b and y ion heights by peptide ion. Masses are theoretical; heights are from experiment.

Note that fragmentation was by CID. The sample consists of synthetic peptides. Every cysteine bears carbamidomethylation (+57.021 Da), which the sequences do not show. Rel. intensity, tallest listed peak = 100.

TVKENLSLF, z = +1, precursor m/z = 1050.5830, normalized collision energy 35
949.535=1% <y8>
885.504=100% <b8>
850.467=19% <y7>
772.420=53% <b7>
722.372=2% <y6>
685.388=29% <b6>
593.329=1% <y5>
572.304=7% <b5>
479.286=1% <y4>
458.261=3% <b4>
366.202=1% <y3>
329.218=1% <b3>

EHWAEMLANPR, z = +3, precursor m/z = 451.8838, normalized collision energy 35
968.429=1% <b8>
897.392=7% <b7>
830.419=1% <y7>
784.308=39% <b6>
701.376=7% <y6>
653.268=19% <b5>
570.336=41% <y5>
544.271=2% <y9++>
541.740=22% <b9++>
524.225=4% <b4>
484.718=100% <b8++>
457.252=78% <y4>
415.713=7% <y7++>
392.658=29% <b6++>
386.215=82% <y3>
351.192=22% <y6++>
327.138=7% <b5++>
285.672=30% <y5++>
272.172=24% <y2>
267.109=2% <b2>
262.616=1% <b4++>
229.130=11% <y4++>
227.098=1% <b3++>
193.611=2% <y3++>
175.119=3% <y1>

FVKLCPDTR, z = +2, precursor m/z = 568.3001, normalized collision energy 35
988.524=2% <y8>
961.481=2% <b8>
889.456=19% <y7>
860.433=100% <b7>
761.361=46% <y6>
745.407=1% <b6>
648.354=55% <b5>
648.277=55% <y5>
494.766=7% <y8++>
488.323=37% <b4>
488.246=37% <y4>
481.244=1% <b8++>
445.232=64% <y7++>
430.720=1% <b7++>
391.194=1% <y3>
381.184=1% <y6++>
375.239=6% <b3>
373.207=1% <b6++>
276.167=91% <y2>
247.144=4% <b2>
175.119=3% <y1>

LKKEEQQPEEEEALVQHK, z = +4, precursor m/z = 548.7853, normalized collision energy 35
1308.643=1% <y11>
1239.622=1% <b10>
1211.590=1% <y10>
1110.579=1% <b9>
1082.548=2% <y9>
981.536=1% <b8>
975.974=1% <y16++>
954.981=6% <b16++>
953.505=2% <y8>
911.926=1% <y15++>
890.952=3% <b15++>
884.484=7% <b7>
847.405=1% <y14++>
841.418=17% <b14++>
824.462=4% <y7>
784.876=50% <b13++>
756.425=3% <b6>
749.357=40% <b12++>
718.854=2% <y12++>
695.420=13% <y6>
693.683=8% <y17+++>
684.836=28% <b11++>
682.676=3% <b17+++>
654.825=100% <y11++>
628.366=3% <b5>
624.383=21% <y5>
620.314=13% <b10++>
608.287=2% <y15+++>
606.299=5% <y10++>
594.304=2% <b15+++>
565.272=1% <y14+++>
561.281=1% <b14+++>
555.793=4% <b9++>
541.777=2% <y9++>
523.586=4% <b13+++>
522.258=4% <y13+++>
511.299=39% <y4>
499.907=3% <b12+++>
499.324=4% <b4>
491.272=2% <b8++>
479.572=1% <y12+++>
477.256=3% <y8++>
456.893=3% <b11+++>
442.745=17% <b7++>
436.886=20% <y11+++>
412.230=9% <y3>
404.535=3% <y10+++>
378.716=2% <b6++>
370.865=2% <b9+++>
370.281=5% <b3>
361.521=2% <y9+++>
348.214=12% <y6++>
318.507=1% <y8+++>
314.687=1% <b5++>
312.695=8% <y5++>
295.499=1% <b7+++>
284.172=4% <y2>
275.492=1% <y7+++>
256.153=3% <y4++>
252.813=1% <b6+++>
250.166=1% <b4++>
242.186=3% <b2>
232.478=1% <y6+++>
210.127=1% <b5+++>
171.104=1% <y4+++>
167.113=1% <b4+++>

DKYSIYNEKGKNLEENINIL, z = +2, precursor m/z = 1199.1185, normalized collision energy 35
1991.044=1% <y17>
1925.924=1% <b16>
1904.012=1% <y16>
1811.881=6% <b15>
1790.928=5% <y15>
1682.838=8% <b14>
1627.865=4% <y14>
1553.796=7% <b13>
1513.822=3% <y13>
1440.712=3% <b12>
1384.779=7% <y12>
1326.669=9% <b11>
1256.684=9% <y11>
1199.663=1% <y10>
1198.574=1% <b10>
1141.605=36% <y19++>
1141.552=36% <b9>
1133.571=100% <b19++>
1077.557=32% <y18++>
1077.029=32% <b18++>
1071.568=1% <y9>
1020.008=35% <b17++>
1013.457=7% <b8>
996.026=4% <y17++>
963.466=10% <b16++>
957.525=1% <y8>
952.510=1% <y16++>
906.444=3% <b15++>
895.968=1% <y15++>
884.415=3% <b7>
844.441=1% <y7>
841.923=1% <b14++>
814.436=1% <y14++>
777.402=1% <b13++>
770.372=4% <b6>
757.415=1% <y13++>
715.398=1% <y6>
692.893=1% <y12++>
607.309=4% <b5>
600.335=1% <y10++>
586.356=1% <y5>
494.225=1% <b4>
472.313=1% <y4>
407.193=1% <b3>
359.229=1% <y3>

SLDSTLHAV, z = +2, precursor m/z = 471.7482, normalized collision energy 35
855.457=1% <y8>
825.410=3% <b8>
754.373=4% <b7>
742.373=100% <y7>
627.346=19% <y6>
617.314=2% <b6>
540.314=7% <y5>
504.230=3% <b5>
439.266=12% <y4>
428.232=3% <y8++>
413.209=7% <b8++>
403.182=4% <b4>
377.690=1% <b7++>
326.182=9% <y3>
316.150=13% <b3>
314.177=1% <y6++>
220.137=1% <y4++>
201.123=29% <b2>
189.123=2% <y2>

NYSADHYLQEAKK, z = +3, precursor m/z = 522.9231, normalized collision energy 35
1292.554=1% <b11>
1092.474=1% <b9>
1016.552=1% <y8>
964.416=1% <b8>
879.493=1% <y7>
851.332=1% <b7>
726.859=8% <y12++>
716.430=1% <y6>
688.269=1% <b6>
645.328=100% <y11++>
611.262=1% <b10++>
603.346=1% <y5>
601.812=10% <y10++>
566.293=1% <y9++>
551.210=1% <b5>
546.741=1% <b9++>
508.780=2% <y8++>
475.287=1% <y4>
440.250=1% <y7++>
426.170=1% <b7++>
365.146=1% <b3>
358.719=1% <y6++>
346.245=1% <y3>
302.177=1% <y5++>
278.114=8% <b2>
275.208=1% <y2>
238.147=1% <y4++>
147.113=1% <y1>

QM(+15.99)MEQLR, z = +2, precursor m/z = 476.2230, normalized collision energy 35
823.380=28% <y6>
777.327=19% <b6>
676.345=83% <y5>
664.243=3% <b5>
545.304=63% <y4>
536.184=5% <b4>
416.262=83% <y3>
412.194=38% <y6++>
407.142=14% <b3>
338.676=23% <y5++>
288.203=100% <y2>
276.101=19% <b2>
273.156=7% <y4++>
175.119=41% <y1>

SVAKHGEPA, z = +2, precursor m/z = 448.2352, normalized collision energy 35
806.416=2% <b8>
709.363=100% <y7>
638.326=4% <y6>
580.320=5% <b6>
523.299=5% <b5>
510.231=6% <y5>
404.719=5% <y8++>
403.711=66% <b8++>
386.240=10% <b4>
373.172=1% <y4>
355.185=40% <y7++>
316.150=3% <y3>
290.664=1% <b6++>
262.153=1% <b5++>
258.145=14% <b3>
187.108=54% <y2>

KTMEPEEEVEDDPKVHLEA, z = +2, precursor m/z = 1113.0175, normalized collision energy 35
1995.885=1% <y17>
1893.854=1% <b16>
1864.845=1% <y16>
1756.795=4% <b15>
1735.802=11% <y15>
1657.726=2% <b14>
1638.749=1% <y14>
1529.631=1% <b13>
1509.707=2% <y13>
1432.578=91% <b12>
1380.664=3% <y12>
1317.552=21% <b11>
1251.622=4% <y11>
1202.525=7% <b10>
1152.553=3% <y10>
1073.482=7% <b9>
1068.494=24% <b18++>
1048.970=12% <y18++>
1023.511=4% <y9>
1003.972=21% <b17++>
998.446=4% <y17++>
974.414=5% <b8>
947.430=12% <b16++>
932.926=1% <y16++>
908.484=11% <y8>
878.901=1% <b15++>
868.405=4% <y15++>
845.371=4% <b7>
829.367=1% <b14++>
793.457=100% <y7>
765.319=1% <b13++>
755.357=1% <y13++>
716.328=2% <b6>
696.404=2% <y6>
659.279=1% <b11++>
626.314=1% <y11++>
587.286=1% <b5>
568.309=4% <y5>
537.245=1% <b9++>
512.259=1% <y9++>
490.233=4% <b4>
469.241=9% <y4>
361.190=1% <b3>
332.182=1% <y3>